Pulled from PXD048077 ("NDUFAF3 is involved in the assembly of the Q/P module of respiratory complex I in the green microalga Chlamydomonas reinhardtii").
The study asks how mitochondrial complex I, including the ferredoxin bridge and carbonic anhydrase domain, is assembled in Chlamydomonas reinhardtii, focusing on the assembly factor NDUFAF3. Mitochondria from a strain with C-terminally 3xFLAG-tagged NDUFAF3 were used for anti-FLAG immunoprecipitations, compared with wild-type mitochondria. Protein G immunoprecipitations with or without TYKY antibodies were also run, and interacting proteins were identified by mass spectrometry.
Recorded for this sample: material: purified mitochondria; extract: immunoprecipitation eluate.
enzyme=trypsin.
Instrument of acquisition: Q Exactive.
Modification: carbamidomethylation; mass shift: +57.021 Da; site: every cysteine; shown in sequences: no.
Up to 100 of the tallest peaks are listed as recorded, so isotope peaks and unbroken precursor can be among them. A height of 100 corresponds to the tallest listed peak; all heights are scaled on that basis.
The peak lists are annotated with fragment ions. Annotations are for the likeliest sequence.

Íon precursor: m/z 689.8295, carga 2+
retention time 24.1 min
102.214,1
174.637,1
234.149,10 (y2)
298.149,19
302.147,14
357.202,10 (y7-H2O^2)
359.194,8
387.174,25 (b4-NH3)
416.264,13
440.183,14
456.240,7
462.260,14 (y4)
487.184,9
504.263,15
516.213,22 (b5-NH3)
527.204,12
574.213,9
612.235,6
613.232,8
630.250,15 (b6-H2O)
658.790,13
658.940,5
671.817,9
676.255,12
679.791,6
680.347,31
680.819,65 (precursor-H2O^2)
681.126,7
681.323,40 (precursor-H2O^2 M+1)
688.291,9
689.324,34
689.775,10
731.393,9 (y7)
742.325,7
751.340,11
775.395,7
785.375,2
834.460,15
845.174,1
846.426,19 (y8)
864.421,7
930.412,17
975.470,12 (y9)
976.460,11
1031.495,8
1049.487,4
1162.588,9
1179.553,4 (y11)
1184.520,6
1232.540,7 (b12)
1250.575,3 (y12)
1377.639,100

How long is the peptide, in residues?
It contains 13 residues.

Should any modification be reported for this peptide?
No.

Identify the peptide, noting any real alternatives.
QAGFEDPATEVSK
Chance of being right: 99%

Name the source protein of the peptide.
Uncharacterized protein (CHLRE_13g581600v5, A8HTX7), residues 126 to 138.

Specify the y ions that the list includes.
y2, y4, y7, y8, y9, y11 and y12.

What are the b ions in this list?
b12.

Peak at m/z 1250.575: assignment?
You are looking at y12 at m/z 1250.575, which corresponds to the last 12 residues (AGFEDPATEVSK), charge 1+.